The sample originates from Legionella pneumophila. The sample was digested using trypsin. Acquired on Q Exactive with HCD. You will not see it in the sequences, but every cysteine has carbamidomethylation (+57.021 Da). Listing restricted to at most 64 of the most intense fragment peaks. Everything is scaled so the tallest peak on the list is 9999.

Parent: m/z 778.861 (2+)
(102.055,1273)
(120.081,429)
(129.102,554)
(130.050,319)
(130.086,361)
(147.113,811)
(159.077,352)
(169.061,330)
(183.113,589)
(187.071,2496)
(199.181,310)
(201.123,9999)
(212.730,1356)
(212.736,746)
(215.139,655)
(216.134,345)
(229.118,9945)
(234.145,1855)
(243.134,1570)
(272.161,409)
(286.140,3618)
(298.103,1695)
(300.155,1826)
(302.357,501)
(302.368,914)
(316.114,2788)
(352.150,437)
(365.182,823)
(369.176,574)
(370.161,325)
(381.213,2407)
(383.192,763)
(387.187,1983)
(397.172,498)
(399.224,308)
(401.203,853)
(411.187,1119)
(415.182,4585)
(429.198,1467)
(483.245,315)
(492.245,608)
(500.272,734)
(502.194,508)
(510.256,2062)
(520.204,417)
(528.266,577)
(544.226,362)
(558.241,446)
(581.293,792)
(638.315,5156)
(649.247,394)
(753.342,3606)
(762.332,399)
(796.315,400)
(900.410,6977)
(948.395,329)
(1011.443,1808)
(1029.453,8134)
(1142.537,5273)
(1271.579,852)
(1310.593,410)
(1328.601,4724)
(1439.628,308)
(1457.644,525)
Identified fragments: 201.123 -> a2; 229.118 -> b2; 1029.453 -> y9; 900.410 -> y8; 1142.537 -> y10; 638.315 -> y6; 1328.601 -> y12; 415.182 -> b4; 286.140 -> b3; 753.342 -> y7; 316.114 -> int. EGE; 187.071 -> int. EG; 381.213 -> y3; 510.256 -> y4; 387.187 -> a4; 234.145 -> y2; 300.155 -> int. GEI; 1011.443 -> y9-H2O; 298.103 -> int. EGE-H2O; 243.134 -> int. EI; 429.198 -> int. EGEI; 102.055 -> Imm-E; 1271.579 -> y11; 147.113 -> y1; 581.293 -> y5; 500.272 -> a5; 215.139 -> int. EI-CO; 492.245 -> y4-H2O; 528.266 -> b5; 129.102 -> y1-H2O; 1457.644 -> y13; 397.172 -> b4-H2O; 120.081 -> Imm-F; 1310.593 -> y12-H2O; 130.086 -> y1-NH3; 159.077 -> int. EG-CO; 216.134 -> y2-H2O; 169.061 -> int. EG-H2O; 1439.628 -> y13-H2O
ID: VEGEIEFDGAEFSK, 99%
Mods: none | Chemical formula: C69H101N15O26 | Monoisotopic mass: 1555.7042 Da | Measured neutral mass: 1555.707 Da | Order not fixed by the main ion series: none